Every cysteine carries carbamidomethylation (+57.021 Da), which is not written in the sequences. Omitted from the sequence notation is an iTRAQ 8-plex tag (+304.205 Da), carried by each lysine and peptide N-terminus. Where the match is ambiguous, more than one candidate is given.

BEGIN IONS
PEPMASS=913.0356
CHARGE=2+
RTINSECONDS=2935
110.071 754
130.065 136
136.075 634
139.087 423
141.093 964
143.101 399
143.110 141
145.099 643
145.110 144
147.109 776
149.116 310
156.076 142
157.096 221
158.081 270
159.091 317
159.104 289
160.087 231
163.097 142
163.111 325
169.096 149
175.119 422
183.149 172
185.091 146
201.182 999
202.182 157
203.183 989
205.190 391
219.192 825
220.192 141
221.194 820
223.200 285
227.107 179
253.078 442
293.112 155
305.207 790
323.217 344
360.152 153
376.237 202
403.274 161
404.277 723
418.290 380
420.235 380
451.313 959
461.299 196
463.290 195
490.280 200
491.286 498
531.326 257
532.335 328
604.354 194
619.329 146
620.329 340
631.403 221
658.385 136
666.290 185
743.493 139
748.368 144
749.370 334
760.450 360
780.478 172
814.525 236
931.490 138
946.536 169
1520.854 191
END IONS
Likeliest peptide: VGAVEWVSLEK, probability 99%
Modifications: only the fixed ones
Formula: C70[13C]14H137N19[15N]2O23
Calculated monoisotopic mass: 1824.0607 Da
Precursor mass error: -2.2 ppm
Bonds covered: 8 of 10
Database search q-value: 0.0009
Protein: 3-hydroxybutyrate dehydrogenase (C7M84_009554, A0A423T701)
Neutral mass: 1824.057 Da
Termini: one end was not made by the enzyme
Order not fixed by the main ion series: S8-E10
Annotated peaks: imm W at 159.09, b1 at 404.28, y1 at 451.31, b2 at 461.30, b3 at 532.34, b4 at 631.40, b5 at 760.45, y4 at 780.48, b6 at 946.54

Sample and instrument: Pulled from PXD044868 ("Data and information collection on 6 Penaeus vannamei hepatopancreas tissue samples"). The sample was prepared from Penaeus vannamei. Sample conditions: material: hepatopancreas; treatment: white spot syndrome virus infection; time: 12 h post infection. Digested with trypsin. Acquisition was done on Q Exactive HF.